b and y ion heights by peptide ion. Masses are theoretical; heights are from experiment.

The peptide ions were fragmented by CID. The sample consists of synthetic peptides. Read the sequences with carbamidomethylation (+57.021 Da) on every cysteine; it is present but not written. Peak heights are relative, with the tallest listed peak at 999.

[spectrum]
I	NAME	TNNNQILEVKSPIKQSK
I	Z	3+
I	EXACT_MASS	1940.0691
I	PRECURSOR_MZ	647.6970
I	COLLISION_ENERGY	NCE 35
	216.098 67 = b2
	234.145 7 = y2
	302.195 9 = y5++
	330.141 17 = b3
	350.721 11 = y6++
	362.203 12 = y3
	394.237 84 = y7++
	444.184 47 = b4
	458.285 31 = y8++
	490.298 18 = y4
	507.819 95 = y9++
	572.242 126 = b5
	572.340 126 = y10++
	577.812 12 = b10++
	603.382 71 = y5
	621.328 74 = b11++
	685.424 171 = y12++
	700.435 54 = y6
	726.396 8 = b13++
	749.454 62 = y13++
	787.467 80 = y7
	790.444 26 = b14++
	798.410 57 = b7
	863.497 999 = y15++
	915.562 18 = y8
	920.518 58 = y16++
	927.453 97 = b8
	1014.631 5 = y9
	1026.521 17 = b9
	1143.673 3 = y10
	1154.616 4 = b10
	1241.648 2 = b11
	1256.757 4 = y11
	1497.900 1 = y13

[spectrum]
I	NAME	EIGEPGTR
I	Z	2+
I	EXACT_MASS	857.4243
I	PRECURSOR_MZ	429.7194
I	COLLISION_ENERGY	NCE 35
	175.119 484 = y1
	215.624 492 = y4++
	243.134 247 = b2
	276.167 109 = y2
	280.145 10 = y5++
	300.155 28 = b3
	308.656 174 = y6++
	333.188 181 = y3
	365.198 15 = y7++
	430.241 87 = y4
	526.251 2 = b5
	559.283 39 = y5
	583.272 2 = b6
	616.305 999 = y6
	684.320 1 = b7
	729.389 1 = y7

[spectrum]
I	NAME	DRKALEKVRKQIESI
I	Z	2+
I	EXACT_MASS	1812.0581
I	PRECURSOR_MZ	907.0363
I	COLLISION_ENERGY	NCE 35
	272.135 7 = b2
	348.177 3 = y3
	400.230 9 = b3
	421.248 1 = b7++
	437.261 4 = y7++
	461.261 2 = y4
	471.267 6 = b4
	486.795 2 = y8++
	548.833 7 = b9++
	584.352 12 = b5
	589.319 8 = y5
	612.880 34 = b10++
	615.364 2 = y10++
	676.910 14 = b11++
	713.394 74 = b6
	717.414 34 = y6
	733.452 10 = b12++
	771.472 20 = y13++
	797.973 213 = b13++
	841.489 209 = b7
	849.523 999 = y14++
	873.515 35 = y7
	940.557 16 = b8
	972.584 19 = y8
	1096.659 22 = b9
	1100.679 133 = y9
	1224.754 4 = b10
	1229.721 21 = y10
	1342.805 24 = y11
	1352.812 1 = b11
	1413.842 33 = y12
	1465.896 1 = b12
	1541.937 57 = y13
	1681.971 1 = b14

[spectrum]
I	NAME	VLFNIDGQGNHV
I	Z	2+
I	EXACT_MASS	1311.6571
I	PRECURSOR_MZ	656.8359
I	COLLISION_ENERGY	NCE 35
	213.160 86 = b2
	255.145 23 = y2
	306.148 1 = y6++
	360.228 56 = b3
	363.662 1 = y7++
	369.188 22 = y3
	420.204 5 = y8++
	426.210 156 = y4
	474.271 96 = b4
	477.225 16 = y9++
	550.760 639 = y10++
	554.268 27 = y5
	587.355 263 = b5
	598.296 101 = b11++
	607.302 88 = y11++
	611.290 338 = y6
	702.382 128 = b6
	726.317 999 = y7
	759.404 14 = b7
	839.401 271 = y8
	887.462 65 = b8
	944.484 12 = b9
	953.444 328 = y9
	1058.526 12 = b10
	1100.512 302 = y10
	1195.585 1 = b11
	1213.596 6 = y11

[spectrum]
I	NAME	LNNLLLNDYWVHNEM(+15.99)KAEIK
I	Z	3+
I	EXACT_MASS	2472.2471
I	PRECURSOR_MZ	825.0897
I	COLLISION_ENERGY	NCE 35
	260.197 17 = y2
	342.177 102 = b3
	368.207 27 = y6++
	389.239 14 = y3
	455.261 100 = b4
	460.277 26 = y4
	558.279 53 = y9++
	568.345 71 = b5
	588.372 21 = y5
	681.429 69 = b6
	700.853 39 = y11++
	735.407 110 = y6
	748.388 49 = b12++
	782.385 204 = y12++
	795.472 88 = b7
	805.410 73 = b13++
	839.898 39 = y13++
	864.450 68 = y7
	896.920 353 = y14++
	910.499 16 = b8
	943.449 25 = b15++
	953.462 711 = y15++
	1007.496 58 = b16++
	1010.004 999 = y16++
	1066.546 179 = y17++
	1073.563 14 = b9
	1107.536 87 = b18++
	1123.567 370 = y18++
	1164.078 72 = b19++
	1214.620 19 = y10
	1495.769 10 = b12
	1563.762 6 = y12
	1738.855 2 = b14